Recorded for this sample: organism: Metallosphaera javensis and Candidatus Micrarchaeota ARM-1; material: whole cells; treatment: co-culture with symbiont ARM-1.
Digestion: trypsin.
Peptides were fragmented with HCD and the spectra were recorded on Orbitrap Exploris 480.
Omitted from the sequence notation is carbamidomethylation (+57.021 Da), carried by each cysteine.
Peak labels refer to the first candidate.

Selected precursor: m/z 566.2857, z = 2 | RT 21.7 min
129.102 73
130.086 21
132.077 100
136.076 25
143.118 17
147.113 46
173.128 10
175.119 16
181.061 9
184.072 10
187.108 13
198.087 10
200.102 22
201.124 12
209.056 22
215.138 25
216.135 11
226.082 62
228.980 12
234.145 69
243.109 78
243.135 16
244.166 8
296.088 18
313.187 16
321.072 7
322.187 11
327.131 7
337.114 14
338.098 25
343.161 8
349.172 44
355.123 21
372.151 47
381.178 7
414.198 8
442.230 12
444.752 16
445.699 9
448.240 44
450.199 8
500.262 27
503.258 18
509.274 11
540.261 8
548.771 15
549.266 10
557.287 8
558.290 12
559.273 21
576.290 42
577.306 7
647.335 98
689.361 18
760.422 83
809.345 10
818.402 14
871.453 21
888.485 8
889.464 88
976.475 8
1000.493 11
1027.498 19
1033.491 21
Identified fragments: 147.113 = y1+ | 234.145 = y2+ | 349.172 = y3+ | 448.240 = y4+ | 647.335 = y6+ | 760.422 = y7+ | 889.464 = y8+ | 243.109 = b2+ | 372.151 = b3+ | 129.102 = y1-H2O+ | 130.086 = y1-NH3+ | 216.135 = y2-H2O+ | 558.290 = y5-H2O+ | 559.273 = y5-NH3+ | 871.453 = y8-H2O+ | 1000.493 = y9-NH3+ | 500.262 = y9-H2O++ | 226.082 = b2-NH3+ | 355.123 = b3-NH3+ | 200.102 = int. AQ | 215.138 = int. EL-CO | 243.135 = int. EL | 313.187 = int. LAQ | 343.161 = int. QVD | 414.198 = int. AQVD | 442.230 = int. QELA
Best hit: NQELAQVDSK
Assignment confidence: 0.99
Other possibilities: none found
PTMs: none
Elemental formula: C46H78N14O19
Monoisotopic mass: 1130.5568 Da
Precursor error: +0.1 ppm
Precursor neutral mass: 1130.557 Da
Stretches of unproven order: N1-Q2, A5-Q6